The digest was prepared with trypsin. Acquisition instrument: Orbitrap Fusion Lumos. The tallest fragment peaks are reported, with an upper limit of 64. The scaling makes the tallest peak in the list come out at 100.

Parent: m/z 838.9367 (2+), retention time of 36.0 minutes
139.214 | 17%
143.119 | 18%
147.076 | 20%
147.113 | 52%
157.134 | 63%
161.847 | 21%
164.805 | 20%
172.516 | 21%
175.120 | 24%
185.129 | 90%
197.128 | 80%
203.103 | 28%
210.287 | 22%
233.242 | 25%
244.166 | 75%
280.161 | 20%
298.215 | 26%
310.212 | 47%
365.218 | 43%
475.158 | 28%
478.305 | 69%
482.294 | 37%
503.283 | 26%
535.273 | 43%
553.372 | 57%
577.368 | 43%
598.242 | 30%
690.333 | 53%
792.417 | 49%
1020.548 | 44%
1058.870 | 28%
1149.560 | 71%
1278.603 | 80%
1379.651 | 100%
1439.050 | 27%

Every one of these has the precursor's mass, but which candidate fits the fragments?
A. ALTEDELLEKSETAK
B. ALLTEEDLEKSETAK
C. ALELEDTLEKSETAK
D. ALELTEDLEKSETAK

Pick B, ALLTEEDLEKSETAK.

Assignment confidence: 99%
Annotated peaks: 147.113 is y1, 157.134 is a2, 185.129 is b2, 298.215 is b3, 535.273 is y5, 690.333 is y12²⁺, 792.417 is y7, 1149.560 is y10, 1278.603 is y11, 1379.651 is y12